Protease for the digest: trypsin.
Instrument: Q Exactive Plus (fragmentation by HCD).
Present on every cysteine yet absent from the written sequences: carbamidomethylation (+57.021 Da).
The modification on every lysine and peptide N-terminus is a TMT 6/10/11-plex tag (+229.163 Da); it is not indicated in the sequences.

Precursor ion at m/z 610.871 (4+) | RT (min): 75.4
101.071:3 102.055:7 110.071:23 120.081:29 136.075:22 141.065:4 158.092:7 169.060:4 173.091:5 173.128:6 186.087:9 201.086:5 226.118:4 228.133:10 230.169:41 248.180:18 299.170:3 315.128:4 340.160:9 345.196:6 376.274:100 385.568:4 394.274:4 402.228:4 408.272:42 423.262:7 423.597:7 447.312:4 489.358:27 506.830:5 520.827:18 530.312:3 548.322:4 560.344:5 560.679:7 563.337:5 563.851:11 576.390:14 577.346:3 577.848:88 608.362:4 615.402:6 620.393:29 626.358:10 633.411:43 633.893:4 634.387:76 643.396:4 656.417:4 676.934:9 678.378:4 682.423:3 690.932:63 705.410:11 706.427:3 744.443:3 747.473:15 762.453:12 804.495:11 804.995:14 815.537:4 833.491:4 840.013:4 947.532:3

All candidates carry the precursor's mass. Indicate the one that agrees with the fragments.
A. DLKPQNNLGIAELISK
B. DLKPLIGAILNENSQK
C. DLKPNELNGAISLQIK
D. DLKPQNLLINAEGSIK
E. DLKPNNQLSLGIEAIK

The answer is DLKPQNLLINAEGSIK, option D.

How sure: 99%
Annotated peaks:
ion	m/z
y1	376.274
y2	489.358
y3	576.390
y4	633.411
y5	762.453
y6	833.491
y7	947.532
b1	345.196
b3	815.537
b3(2+)	408.272
b5(2+)	520.827
b6(2+)	577.848
b7(2+)	634.387
b8(2+)	690.932
b9(2+)	747.473
b10(2+)	804.495
b11(2+)	840.013
y4-18	615.402
y5-18	744.443
b8-17(2+)	682.423
internal-NA-28	158.092
internal-AE-28	173.091
internal-NA	186.087
internal-AE	201.086
internal-PQ	226.118
internal-NL	228.133
internal-INA	299.170
internal-NAE	315.128
internal-PQN	340.160
immonium Q	101.071
immonium E	102.055
whole tag	230.169
b10(2+) 13C	804.995